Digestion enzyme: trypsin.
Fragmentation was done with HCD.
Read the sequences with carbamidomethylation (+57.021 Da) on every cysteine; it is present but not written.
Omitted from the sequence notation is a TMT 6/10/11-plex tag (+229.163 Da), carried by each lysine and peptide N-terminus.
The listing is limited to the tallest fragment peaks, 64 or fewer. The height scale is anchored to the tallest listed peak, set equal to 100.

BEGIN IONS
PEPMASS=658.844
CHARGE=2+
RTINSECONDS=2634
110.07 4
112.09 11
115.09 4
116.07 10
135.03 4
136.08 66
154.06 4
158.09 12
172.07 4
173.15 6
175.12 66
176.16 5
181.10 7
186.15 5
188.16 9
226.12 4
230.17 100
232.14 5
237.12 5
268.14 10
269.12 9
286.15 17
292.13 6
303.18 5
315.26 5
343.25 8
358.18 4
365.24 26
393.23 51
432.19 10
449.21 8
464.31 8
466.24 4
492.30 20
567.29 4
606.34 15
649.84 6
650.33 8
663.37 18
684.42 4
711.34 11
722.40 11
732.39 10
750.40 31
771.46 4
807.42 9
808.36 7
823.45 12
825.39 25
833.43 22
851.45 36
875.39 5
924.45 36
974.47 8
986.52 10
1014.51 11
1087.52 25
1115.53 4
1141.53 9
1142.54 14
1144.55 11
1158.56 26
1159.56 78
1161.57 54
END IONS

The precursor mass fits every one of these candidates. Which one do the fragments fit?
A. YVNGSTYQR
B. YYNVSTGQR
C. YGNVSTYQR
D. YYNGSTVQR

A; YVNGSTYQR.

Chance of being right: 0.99
Peak identities: 175.12 [y1], 303.18 [y2], 466.24 [y3], 567.29 [y4], 711.34 [y6], 825.39 [y7], 924.45 [y8], 393.23 [b1], 492.30 [b2], 606.34 [b3], 663.37 [b4], 750.40 [b5], 851.45 [b6], 1014.51 [b7], 158.09 [y1-NH3], 286.15 [y2-NH3], 449.21 [y3-NH3], 808.36 [y7-NH3], 732.39 [b5-H2O], 833.43 [b6-H2O], 365.24 [a1], 464.31 [a2], 722.40 [a5], 823.45 [a6], 986.52 [a7], 649.84 [precursor-H2O++], 650.33 [precursor-NH3++], 172.07 [int NG], 292.13 [int YQ], 112.09 [imm(R-NH3)], 136.08 [imm(Y)], 230.17 [intact tag]